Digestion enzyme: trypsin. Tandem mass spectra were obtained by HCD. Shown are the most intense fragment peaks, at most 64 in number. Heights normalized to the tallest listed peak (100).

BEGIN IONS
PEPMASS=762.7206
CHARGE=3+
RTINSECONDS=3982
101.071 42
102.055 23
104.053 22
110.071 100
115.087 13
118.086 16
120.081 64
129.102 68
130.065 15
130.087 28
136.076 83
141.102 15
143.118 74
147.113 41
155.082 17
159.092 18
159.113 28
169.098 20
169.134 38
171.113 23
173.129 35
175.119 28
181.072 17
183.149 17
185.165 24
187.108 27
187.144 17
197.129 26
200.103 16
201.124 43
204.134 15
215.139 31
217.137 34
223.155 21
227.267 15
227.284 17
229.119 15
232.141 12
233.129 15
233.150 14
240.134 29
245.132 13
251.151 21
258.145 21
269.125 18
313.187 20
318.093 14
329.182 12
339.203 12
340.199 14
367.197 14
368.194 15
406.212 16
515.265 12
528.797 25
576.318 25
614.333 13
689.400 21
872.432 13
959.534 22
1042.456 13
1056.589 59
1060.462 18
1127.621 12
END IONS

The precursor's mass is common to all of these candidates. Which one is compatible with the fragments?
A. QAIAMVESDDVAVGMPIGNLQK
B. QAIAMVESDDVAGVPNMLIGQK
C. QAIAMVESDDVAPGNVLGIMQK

C. Ion types: b and y; matched: 9 for A, 10 for B and 13 for C.

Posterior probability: 0.99
Labelled peaks:
y1: 147.113
y3: 406.212
y5: 576.318
y6: 689.400
y9: 959.534
y10: 1056.589
y10^2: 528.797
y11: 1127.621
b2: 200.103
b3: 313.187
b5: 515.265
b6: 614.333
b10: 1060.462
y1-18: 129.102
y1-17: 130.087
y2-17: 258.145
b4-17: 367.197
b10-18: 1042.456
a1: 101.071
internal-PGN: 269.125
internal-SDD: 318.093
internal-PGNV: 368.194
imm(E): 102.055
imm(M): 104.053